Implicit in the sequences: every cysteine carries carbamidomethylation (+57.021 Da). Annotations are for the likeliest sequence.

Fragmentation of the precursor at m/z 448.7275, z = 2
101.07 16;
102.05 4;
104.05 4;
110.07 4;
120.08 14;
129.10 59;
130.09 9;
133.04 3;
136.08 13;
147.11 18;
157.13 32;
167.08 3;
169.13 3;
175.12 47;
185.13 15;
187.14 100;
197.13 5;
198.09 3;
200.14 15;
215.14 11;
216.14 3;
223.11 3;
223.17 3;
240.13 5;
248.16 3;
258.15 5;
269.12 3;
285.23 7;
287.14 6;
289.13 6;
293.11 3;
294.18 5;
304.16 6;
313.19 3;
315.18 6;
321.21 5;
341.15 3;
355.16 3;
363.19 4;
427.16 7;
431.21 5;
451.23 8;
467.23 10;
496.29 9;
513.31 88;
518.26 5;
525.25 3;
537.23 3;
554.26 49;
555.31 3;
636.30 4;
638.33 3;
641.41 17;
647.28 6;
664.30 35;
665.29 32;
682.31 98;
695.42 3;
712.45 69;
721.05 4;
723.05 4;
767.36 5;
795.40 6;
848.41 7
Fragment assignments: 175.12 -> y1, 304.16 -> y2, 467.23 -> y3, 554.26 -> y4, 682.31 -> y5, 795.40 -> y6, 215.14 -> b2, 287.14 -> y2-NH3, 537.23 -> y4-NH3, 664.30 -> y5-H2O, 665.29 -> y5-NH3, 197.13 -> b2-H2O, 187.14 -> a2, 293.11 -> int. YE, 102.05 -> Imm-E, 136.08 -> Imm-Y
Peptide: TLQSYER (confidence 0.99)
Modifications: none | Elemental formula: C38H61N11O14 | Calculated monoisotopic mass: 895.4399 Da | Precursor mass error: +0.6 ppm | Share of listed intensity explained: 46% | Neutral mass: 895.440 Da | Stretches of unproven order: none

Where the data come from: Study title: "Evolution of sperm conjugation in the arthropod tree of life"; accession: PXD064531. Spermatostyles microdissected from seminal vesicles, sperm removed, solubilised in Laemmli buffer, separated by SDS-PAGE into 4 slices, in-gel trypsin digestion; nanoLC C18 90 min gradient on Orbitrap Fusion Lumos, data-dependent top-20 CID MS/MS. Conditions of this sample: organism: Cuerna striata; material: spermatostyles (pooled from several males); extract: SDS-PAGE gel slice, in-gel tryptic digest; fraction: gel slice 2. Protein digestion was performed with trypsin. Instrument | Orbitrap Fusion Lumos.